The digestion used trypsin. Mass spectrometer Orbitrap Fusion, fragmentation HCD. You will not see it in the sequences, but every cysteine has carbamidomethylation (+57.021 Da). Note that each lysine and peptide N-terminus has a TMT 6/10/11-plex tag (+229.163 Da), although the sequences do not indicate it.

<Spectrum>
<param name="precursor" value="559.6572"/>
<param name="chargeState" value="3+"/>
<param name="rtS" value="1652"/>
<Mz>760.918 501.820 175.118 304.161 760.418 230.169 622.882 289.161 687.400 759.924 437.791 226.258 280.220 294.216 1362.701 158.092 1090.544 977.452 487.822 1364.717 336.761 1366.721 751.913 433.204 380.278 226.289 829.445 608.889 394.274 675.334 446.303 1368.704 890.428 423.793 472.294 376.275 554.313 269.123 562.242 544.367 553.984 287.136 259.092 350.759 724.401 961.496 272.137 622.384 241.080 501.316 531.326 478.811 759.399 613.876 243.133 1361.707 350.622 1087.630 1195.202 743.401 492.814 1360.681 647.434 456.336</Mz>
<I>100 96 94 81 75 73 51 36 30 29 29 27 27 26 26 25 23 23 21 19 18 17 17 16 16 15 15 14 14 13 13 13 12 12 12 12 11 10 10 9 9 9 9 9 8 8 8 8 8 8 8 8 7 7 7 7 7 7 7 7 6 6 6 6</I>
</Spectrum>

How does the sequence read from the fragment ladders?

Precursor at m/z 559.6572 and 3+, hence neutral mass 1675.950 Da.

y ladder, starting at 19.018 for water plus a proton, read from the C-terminus:
y1 175.118: +156.100 = R
y2 304.161: +129.043 = E
y3 433.204: +129.043 = E
y4 562.242: +129.038 = E
y5 675.334: +113.092 = L/I
y7 890.428: +215.094 = possibly N + T, or Q + S
y8 977.452: +87.024 = S
y9 1090.544: +113.092 = L/I
What is left from the last y ion to MH+: 586.41 = K(+229.16) with the terminal +229.16

Reading, N- to C-terminus: KLS[215.094]LEEER (unresolved stretches are given as masses). Each L may be isoleucine.

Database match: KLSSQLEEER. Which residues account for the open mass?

Gap 215.094 -> SQ (215.091)
Its calculated mass is 1675.951 Da, and the precursor gives 1675.950.

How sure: very strong, 99%
What each peak is:
175.118: y1 +R
304.161: y2 +E
433.204: y3 +E
562.242: y4 +E
675.334: y5 +L
890.428: y7 +SQ
977.452: y8 +S
1090.544: y9 +L
294.216: b1²⁺ +K
350.759: b2²⁺ +L
394.274: b3²⁺ +S
437.791: b4²⁺ +S
501.820: b5²⁺ +Q
622.882: b7²⁺ +LE
687.400: b8²⁺ +E
158.092: y1-NH3
287.136: y2-NH3
492.814: b5-H2O²⁺
613.876: b7-H2O²⁺
743.401: b9-NH3²⁺
553.984: precursor-NH3³⁺
241.080: internal-EE-H2O
243.133: internal-LE
259.092: internal-EE
230.169: intact tag